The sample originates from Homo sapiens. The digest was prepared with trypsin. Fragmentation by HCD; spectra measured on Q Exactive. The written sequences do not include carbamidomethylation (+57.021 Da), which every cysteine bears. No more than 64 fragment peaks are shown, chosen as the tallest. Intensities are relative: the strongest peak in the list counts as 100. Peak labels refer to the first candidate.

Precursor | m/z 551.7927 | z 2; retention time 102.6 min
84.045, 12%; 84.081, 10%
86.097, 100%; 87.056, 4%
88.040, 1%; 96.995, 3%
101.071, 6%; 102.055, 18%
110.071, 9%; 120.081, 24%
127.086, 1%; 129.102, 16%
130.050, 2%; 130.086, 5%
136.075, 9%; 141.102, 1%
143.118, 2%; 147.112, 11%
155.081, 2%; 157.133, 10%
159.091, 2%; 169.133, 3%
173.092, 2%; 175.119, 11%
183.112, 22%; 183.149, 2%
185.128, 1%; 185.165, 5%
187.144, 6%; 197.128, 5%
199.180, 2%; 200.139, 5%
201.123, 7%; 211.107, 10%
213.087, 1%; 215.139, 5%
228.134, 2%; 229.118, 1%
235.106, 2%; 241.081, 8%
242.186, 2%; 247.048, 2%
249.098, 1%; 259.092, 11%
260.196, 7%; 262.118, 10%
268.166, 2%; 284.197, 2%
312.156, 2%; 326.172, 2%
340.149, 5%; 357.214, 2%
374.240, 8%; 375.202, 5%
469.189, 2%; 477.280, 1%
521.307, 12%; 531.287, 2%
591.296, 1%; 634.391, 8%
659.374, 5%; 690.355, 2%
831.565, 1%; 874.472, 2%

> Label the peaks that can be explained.
147.112 → y1 +K
260.196 → y2 +L
374.240 → y3 +N
521.307 → y4 +F
634.391 → y5 +I
211.107 → b2 +[Gln->pyro-Glu]-QV
340.149 → b3 +E
469.189 → b4 +E
129.102 → y1-H2O
130.086 → y1-NH3
242.186 → y2-H2O
357.214 → y3-NH3
874.472 → y7-H2O
84.045 → a1
183.112 → a2
312.156 → a3
200.139 → NL-CO internal
201.123 → VE-CO internal
228.134 → NL internal
229.118 → VE internal
241.081 → EE-H2O internal
259.092 → EE internal
262.118 → FN internal
375.202 → IFN internal
84.081 → imm(K-NH3)
86.097 → imm(L/I)
87.056 → imm(N)
101.071 → imm(Q)
102.055 → imm(E)
120.081 → imm(F)

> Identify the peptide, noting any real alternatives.
[Gln->pyro-Glu]-QVEEIFNLK
Confidence in the match: 99%

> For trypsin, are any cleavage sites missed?
Missed cleavages: none.

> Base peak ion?
What appears at m/z 86.097 is imm(L/I), namely the immonium ion of leucine or isoleucine.

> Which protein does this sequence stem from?
General transcription factor II-I (GTF2I, P78347), residues 574 to 582.